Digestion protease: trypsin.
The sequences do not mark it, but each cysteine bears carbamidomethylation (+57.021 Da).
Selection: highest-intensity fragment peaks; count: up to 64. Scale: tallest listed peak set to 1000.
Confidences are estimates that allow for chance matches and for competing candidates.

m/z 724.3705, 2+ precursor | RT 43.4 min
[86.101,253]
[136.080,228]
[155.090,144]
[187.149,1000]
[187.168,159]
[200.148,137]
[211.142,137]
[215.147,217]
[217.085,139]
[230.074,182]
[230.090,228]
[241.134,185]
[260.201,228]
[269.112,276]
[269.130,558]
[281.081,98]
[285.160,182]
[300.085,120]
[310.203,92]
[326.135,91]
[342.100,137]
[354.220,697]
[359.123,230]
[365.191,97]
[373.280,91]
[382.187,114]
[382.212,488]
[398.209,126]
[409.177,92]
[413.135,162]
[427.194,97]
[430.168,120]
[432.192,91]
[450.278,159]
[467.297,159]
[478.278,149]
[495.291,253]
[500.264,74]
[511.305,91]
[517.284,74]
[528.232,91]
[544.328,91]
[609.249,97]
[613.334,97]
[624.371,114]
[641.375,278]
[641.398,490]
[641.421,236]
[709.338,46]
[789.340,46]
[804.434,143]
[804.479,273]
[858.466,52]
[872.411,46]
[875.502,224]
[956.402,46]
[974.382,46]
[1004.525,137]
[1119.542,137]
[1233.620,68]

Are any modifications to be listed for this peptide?
No, none to report.

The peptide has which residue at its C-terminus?
Lysine, i.e. K.

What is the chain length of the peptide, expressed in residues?
A total of 13 residues.

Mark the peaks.
260.201: y2, 373.280: y3, 544.328: y5, 641.398: y6, 804.479: y7, 875.502: y8, 1004.525: y9, 1119.542: y10, 1233.620: y11, 215.147: b2, 624.371: y6-NH3, 858.466: y8-NH3, 427.194: b4-NH3, 789.340: b7-H2O, 187.149: a2, 269.130: int. PGN, 285.160: int. GNI, 359.123: int. NDE, 382.212: int. PGNI, 432.192: int. YPGN, 495.291: int. PGNIL

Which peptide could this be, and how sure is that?
TLNDEAYPGNILK 0.99

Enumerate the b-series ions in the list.
b2.

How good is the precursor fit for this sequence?
m/z (calc) = 724.3750; error = -6.2 ppm.

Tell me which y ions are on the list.
y2, y3, y5, y6, y7, y8, y9, y10 and y11.